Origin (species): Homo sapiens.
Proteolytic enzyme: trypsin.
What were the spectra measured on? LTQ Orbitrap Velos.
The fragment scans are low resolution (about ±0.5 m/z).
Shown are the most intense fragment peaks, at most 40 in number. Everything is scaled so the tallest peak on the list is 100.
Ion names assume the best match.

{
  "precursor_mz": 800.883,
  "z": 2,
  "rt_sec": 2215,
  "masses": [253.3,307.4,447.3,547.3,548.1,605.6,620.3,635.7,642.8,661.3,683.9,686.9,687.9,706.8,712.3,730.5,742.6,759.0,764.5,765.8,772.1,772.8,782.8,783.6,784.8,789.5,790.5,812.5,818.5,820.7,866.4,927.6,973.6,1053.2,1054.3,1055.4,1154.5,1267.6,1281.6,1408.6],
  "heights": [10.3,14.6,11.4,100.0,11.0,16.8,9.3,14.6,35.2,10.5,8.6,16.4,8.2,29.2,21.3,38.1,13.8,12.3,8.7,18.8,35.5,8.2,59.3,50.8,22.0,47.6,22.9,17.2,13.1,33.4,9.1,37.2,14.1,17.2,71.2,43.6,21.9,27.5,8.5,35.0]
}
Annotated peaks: 547.3: y4 | 789.5: y6 | 1053.2: y8 | 1154.5: y9 | 1267.6: y10 | 447.3: b3 | 812.5: b6 | 1054.3: b8 | 1408.6: b11-H2O | 790.5: y6 iso1 | 1055.4: b8 iso1
Potential peptides:
  WFLTC(+47.98)INQPQFR	40%
  other	60%
Measured neutral mass: 1599.751 Da